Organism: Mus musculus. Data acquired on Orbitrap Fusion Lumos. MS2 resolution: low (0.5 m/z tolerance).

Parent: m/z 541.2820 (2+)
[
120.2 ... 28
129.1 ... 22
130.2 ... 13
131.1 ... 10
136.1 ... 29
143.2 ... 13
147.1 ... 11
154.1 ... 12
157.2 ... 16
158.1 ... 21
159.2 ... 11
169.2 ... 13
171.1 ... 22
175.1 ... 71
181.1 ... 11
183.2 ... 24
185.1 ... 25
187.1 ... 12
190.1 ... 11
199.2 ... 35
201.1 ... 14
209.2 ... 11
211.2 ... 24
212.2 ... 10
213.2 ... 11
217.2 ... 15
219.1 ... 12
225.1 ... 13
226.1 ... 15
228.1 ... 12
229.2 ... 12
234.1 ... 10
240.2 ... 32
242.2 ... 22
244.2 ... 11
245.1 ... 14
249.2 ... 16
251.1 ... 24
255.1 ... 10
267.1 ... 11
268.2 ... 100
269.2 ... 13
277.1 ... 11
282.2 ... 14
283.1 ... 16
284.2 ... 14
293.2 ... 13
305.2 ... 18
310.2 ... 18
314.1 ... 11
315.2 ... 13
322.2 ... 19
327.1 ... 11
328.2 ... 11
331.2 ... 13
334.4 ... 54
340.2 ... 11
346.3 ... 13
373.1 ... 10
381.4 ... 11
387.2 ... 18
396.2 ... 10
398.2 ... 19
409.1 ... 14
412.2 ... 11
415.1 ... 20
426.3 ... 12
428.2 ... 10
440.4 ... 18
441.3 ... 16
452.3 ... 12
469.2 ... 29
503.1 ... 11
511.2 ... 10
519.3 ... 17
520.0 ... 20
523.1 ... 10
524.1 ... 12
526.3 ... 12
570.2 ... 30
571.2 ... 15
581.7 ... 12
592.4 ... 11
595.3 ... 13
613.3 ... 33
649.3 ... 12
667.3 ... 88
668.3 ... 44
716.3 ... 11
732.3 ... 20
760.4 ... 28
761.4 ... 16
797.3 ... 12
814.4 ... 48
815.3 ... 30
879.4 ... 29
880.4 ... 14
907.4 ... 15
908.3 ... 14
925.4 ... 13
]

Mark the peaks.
{"y1": 175.1, "a2": 240.2, "b2-17": 251.1, "b2": 268.2, "y2": 322.2, "y5^2": 334.4, "a3": 387.2, "b3-17": 398.2, "b3": 415.1, "y3": 469.2, "y4": 570.2, "y4 M+1": 571.2, "b5-18": 595.3, "b5": 613.3, "y5-18": 649.3, "y5": 667.3, "y5 M+1": 668.3, "b6": 760.4, "b6 M+1": 761.4, "y6-17": 797.3, "y6": 814.4, "y6 M+1": 815.3, "b7": 907.4}

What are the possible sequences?
[-17.0265]-QRFPTFFR
Conf.: almost certain

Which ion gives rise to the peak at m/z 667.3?
m/z 667.3 is y5: the last 5 residues (PTFFR), charge 1+.

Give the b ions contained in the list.
b2, b3, b5, b6 and b7.

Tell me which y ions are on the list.
y1, y2, y3, y4, y5 and y6.

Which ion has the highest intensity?
The signal at m/z 268.2 is annotated b2: the first 2 residues (QR), charge 1+.